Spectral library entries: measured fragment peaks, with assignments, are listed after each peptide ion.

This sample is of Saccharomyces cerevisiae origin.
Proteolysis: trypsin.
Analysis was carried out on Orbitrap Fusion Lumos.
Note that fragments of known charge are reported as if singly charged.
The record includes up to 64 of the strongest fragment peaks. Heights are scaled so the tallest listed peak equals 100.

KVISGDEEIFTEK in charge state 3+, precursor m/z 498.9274
183.113 (9%)
185.165 (14%)
187.144 (7%)
195.113 (7%)
197.129 (31%)
197.165 (6%)
201.087 (11%)
201.123 (15%)
212.139 (10%)
213.160 (7%)
215.139 (27%)
223.108 (6%)
225.123 (8%)
226.119 (26%)
229.118 (13%)
241.191 (10%)
246.156 (8%)
249.160 (6%)
258.145 (13%) <y2-H2O>
274.188 (44%)
276.155 (15%) <y2>
283.144 (9%)
309.156 (9%)
323.136 (7%)
323.172 (7%)
329.146 (9%)
341.255 (14%) <b3>
373.172 (8%) <int(ISGD)>
375.200 (7%)
377.204 (31%) <y3>
385.221 (8%)
389.132 (6%) <int(SGDE)>
403.231 (57%)
436.256 (10%)
452.251 (7%)
471.139 (8%)
481.205 (15%)
481.278 (21%)
502.299 (28%)
506.262 (11%) <y4-H2O>
524.273 (73%) <y4>
527.258 (8%)
557.342 (15%)
559.321 (87%)
600.337 (29%) <b6>
615.316 (7%)
628.341 (11%)
637.357 (39%) <y5>
644.316 (11%)
646.353 (72%)
672.336 (22%)
688.364 (14%)
729.379 (29%) <b7>
766.400 (21%) <y6>
769.389 (100%)
773.359 (14%)
809.417 (11%)
830.426 (8%) <a8>
840.412 (10%) <b8-H2O>
858.421 (52%) <b8>
866.439 (8%)
868.417 (41%)
971.505 (8%) <b9>
1033.392 (11%)
Assignment confidence: almost certain, 99%

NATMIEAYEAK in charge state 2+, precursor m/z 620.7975
185.092 (87%)
186.088 (26%) <b2>
196.145 (13%)
204.135 (7%)
205.101 (9%)
207.113 (8%)
216.135 (6%)
217.137 (8%)
218.150 (18%) <y2>
224.140 (8%)
225.099 (6%)
228.135 (5%)
233.096 (6%)
235.108 (13%)
245.132 (5%)
249.160 (5%)
269.125 (30%) <b3-H2O>
270.109 (7%) <b3-NH3>
273.157 (5%)
287.136 (14%) <b3>
304.166 (7%)
305.183 (6%)
310.176 (5%)
314.169 (8%) <int(IEA)>
329.183 (10%) <y3-H2O>
332.161 (29%)
347.193 (14%) <y3>
364.150 (7%) <int(EAY)>
384.226 (7%)
400.166 (9%) <b4-H2O>
401.183 (27%)
402.236 (50%)
411.231 (4%)
419.193 (12%)
466.725 (5%)
510.257 (13%) <y4>
530.331 (6%)
548.249 (5%)
557.305 (14%)
581.294 (28%) <y5>
645.337 (5%)
661.348 (7%)
674.385 (53%)
692.320 (7%) <y6-H2O>
710.337 (51%) <y6>
718.367 (29%)
777.371 (6%)
795.382 (6%)
803.441 (6%)
815.420 (40%)
821.452 (44%)
823.421 (70%) <y7>
908.485 (100%)
954.461 (58%) <y8>
960.482 (5%)
1018.477 (9%)
1037.521 (6%)
1038.547 (6%)
1055.524 (64%)
1055.554 (18%)
1056.550 (33%)
1136.531 (17%)
1221.633 (7%)
1239.640 (51%)
Assignment confidence: almost certain, 99%